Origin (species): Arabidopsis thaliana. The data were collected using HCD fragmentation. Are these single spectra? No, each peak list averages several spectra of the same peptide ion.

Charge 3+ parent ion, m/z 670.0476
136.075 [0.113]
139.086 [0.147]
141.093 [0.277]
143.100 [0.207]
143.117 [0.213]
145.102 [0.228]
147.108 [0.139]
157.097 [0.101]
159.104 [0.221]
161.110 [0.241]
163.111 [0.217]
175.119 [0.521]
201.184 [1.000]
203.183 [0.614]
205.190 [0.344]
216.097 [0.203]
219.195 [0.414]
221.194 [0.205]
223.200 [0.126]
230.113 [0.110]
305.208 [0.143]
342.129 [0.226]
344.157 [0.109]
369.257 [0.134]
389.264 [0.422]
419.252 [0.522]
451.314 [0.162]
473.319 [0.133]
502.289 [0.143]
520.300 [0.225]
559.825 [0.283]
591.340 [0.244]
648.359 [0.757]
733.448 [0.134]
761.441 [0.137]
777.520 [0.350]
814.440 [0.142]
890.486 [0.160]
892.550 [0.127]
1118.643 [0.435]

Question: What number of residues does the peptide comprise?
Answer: Residue count: 13.

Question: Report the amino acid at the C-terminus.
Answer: The residue is arginine (R).

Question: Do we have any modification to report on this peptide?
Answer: Yes, an iTRAQ 8-plex tag on the N-terminus and an iTRAQ 8-plex tag on K12.

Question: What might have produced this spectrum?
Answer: (+304.21)-NTAGIEPEDVAK(+304.21)R (confidence 0.99)

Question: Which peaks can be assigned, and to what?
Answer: 648.359 b4 | 419.252 b1 | 175.119 y1 | 1118.643 y7 | 389.264 y4^2+ | 777.520 y4 | 559.825 y7^2+ | 591.340 b3 | 342.129 PED internal | 520.300 b2 | 890.486 b6 | 305.208 intact tag | 502.289 b2-H2O | 761.441 b5 | 733.448 a5 | 892.550 y5 | 230.113 TAG internal